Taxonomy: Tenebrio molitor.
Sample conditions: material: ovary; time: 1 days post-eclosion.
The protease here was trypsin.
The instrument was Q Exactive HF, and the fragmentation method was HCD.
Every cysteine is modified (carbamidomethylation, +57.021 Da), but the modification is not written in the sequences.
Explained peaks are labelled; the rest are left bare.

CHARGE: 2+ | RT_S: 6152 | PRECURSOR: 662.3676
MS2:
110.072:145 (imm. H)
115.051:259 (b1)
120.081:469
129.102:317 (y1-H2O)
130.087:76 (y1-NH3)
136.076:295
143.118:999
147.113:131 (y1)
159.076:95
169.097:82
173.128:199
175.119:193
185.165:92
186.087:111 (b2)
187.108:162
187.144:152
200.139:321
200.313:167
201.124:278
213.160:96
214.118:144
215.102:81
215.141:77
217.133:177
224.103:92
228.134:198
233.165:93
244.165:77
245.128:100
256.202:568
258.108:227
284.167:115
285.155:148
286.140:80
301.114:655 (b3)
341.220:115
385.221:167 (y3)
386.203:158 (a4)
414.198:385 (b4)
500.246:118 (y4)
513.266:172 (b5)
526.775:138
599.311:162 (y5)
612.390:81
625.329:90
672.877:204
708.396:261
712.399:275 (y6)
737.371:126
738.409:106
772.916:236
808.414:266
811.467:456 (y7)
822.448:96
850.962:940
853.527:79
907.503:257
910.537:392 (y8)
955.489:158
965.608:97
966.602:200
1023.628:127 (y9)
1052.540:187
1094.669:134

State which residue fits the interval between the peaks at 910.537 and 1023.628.
Gap: 113.091 | Match: leucine or isoleucine (L/I) | Residue mass: 113.084

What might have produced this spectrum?
[Carbamyl]-AADIVVLVDTHK
How sure: probable

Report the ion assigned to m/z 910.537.
m/z 910.537 is y8: the last 8 residues (VVLVDTHK), charge 1+.

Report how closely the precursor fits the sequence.
The error is +0.9 ppm relative to the theoretical m/z of 662.3670.

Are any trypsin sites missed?
It has none.

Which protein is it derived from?
Apolipophorin (GEV33_014302, A0A8J6LD42), residues 3058 to 3069.